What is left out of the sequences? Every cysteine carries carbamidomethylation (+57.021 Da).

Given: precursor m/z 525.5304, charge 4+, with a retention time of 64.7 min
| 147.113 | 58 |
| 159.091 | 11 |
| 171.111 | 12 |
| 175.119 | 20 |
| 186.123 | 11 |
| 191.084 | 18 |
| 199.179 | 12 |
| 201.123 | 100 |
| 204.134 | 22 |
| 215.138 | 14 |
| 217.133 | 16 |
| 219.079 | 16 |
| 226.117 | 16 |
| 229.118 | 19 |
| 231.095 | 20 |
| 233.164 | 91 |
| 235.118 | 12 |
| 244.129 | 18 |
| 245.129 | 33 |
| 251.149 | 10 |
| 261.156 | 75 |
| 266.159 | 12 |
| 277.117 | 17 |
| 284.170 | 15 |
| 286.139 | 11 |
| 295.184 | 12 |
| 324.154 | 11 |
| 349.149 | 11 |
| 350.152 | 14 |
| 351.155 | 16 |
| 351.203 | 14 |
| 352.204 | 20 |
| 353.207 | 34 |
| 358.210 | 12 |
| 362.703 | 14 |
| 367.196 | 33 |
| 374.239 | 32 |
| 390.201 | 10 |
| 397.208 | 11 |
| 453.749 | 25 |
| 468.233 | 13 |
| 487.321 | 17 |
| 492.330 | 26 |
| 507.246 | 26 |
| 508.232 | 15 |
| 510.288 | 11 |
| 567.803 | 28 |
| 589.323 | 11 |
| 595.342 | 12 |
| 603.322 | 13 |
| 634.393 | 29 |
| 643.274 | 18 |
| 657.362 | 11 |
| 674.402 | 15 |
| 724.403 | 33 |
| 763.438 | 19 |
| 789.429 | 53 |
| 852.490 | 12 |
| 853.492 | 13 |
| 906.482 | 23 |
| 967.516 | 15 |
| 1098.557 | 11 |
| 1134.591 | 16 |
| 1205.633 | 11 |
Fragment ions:
mz,ion
147.113,y1 +K
261.156,y2 +N
374.239,y3 +I
487.321,y4 +L
634.393,y5 +F
763.438,y6 +E
492.330,b4
906.482,b8
453.749,b8^2
510.288,b9^2 +I
1134.591,b10 +D
567.803,b10^2
1205.633,b11 +A
603.322,b11^2
244.129,y2-NH3
352.204,b6-NH3^2
390.201,int EFL
643.274,int PMGEID
Putative IDs:
1. KIIHPMGEIDAMEFLINK, very strong
Chemical formula: C95H155N23O26S2; Theoretical neutral mass: 2098.0955 Da; Precursor mass error: -1.4 ppm; Matched intensity: 33%; Bond coverage: 11 of 17; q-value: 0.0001; Protein: Transcription termination factor Rho (rho, P0AG32); Organism: Escherichia coli

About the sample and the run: The material is from Escherichia coli. Peptides were produced with trypsin as the protease. Which instrument and fragmentation? Q Exactive and HCD.